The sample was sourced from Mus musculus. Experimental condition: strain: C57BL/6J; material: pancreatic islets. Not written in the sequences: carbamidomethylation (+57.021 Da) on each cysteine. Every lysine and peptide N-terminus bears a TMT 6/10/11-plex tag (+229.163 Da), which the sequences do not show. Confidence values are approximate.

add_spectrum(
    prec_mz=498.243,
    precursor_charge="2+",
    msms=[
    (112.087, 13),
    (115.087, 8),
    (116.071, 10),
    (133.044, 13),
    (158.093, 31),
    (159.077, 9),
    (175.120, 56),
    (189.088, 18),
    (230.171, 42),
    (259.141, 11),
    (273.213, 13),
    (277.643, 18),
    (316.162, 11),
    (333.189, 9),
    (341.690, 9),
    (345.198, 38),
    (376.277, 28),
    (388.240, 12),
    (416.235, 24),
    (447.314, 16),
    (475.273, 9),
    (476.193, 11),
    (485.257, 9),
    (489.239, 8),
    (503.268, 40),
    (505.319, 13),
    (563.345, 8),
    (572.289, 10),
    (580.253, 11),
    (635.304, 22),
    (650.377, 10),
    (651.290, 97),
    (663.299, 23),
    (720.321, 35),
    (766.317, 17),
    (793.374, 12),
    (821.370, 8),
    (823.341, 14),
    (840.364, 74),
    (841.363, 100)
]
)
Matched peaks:
112.087	imm R-NH3
133.044	imm C(cam)
158.093	y1-NH3+
159.077	int. AS
175.120	y1+
230.171	intact tag
259.141	y2-NH3+
316.162	y3-NH3+
333.189	y3+
345.198	b1+
388.240	a2+
416.235	b2+
475.273	a3+
476.193	y4-NH3+
485.257	b3-H2O+
489.239	precursor-H2O++
503.268	b3+
580.253	y5+
635.304	a4+
651.290	y6+
663.299	b4+
720.321	b5+
793.374	a6+
821.370	b6+
Shortlist:
1. N[+0.9840]ASCGTR - 99%
Mods: deamidation on N1
Monoisotopic mass: 994.4705 Da
Explained intensity: 60%
Backbone bonds with an ion: 6 of 6
Protein: Protein transport protein Sec61 subunit beta (Sec61b, Q9CQS8)
Neutral mass: 994.471 Da